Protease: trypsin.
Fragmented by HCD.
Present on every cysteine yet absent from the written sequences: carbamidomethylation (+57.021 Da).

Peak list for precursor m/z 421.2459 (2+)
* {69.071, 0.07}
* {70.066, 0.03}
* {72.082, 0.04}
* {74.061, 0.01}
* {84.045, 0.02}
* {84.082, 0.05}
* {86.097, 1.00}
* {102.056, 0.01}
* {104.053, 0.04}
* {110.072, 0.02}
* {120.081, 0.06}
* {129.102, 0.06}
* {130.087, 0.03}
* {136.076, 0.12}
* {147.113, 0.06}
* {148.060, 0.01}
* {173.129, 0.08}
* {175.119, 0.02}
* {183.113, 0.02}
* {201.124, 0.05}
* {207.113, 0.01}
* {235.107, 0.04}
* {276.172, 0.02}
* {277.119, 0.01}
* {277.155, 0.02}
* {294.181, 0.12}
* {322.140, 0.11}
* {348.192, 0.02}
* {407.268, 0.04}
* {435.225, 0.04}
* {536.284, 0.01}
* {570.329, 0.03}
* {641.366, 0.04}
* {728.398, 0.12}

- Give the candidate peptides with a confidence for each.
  {"ISAYLFK": "high, 99%"}

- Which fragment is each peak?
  {"imm(L/I)": 86.10, "y2": 294.18, "imm(Y)": 136.08, "y6": 728.40, "int. SAY": 322.14, "a2": 173.13, "imm(F)": 120.08, "y1-H2O": 129.10, "y1": 147.11, "b2": 201.12, "imm(K-NH3)": 84.08, "y3": 407.27, "y5": 641.37, "int. AY": 235.11, "b4": 435.23, "y4": 570.33, "y1-NH3": 130.09, "int. AYL": 348.19, "b2-H2O": 183.11, "y2-NH3": 277.16, "y2-H2O": 276.17, "int. AY-CO": 207.11}

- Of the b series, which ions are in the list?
  b2 and b4.

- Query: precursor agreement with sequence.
  Theoretical m/z 421.2445; mass error +3.2 ppm.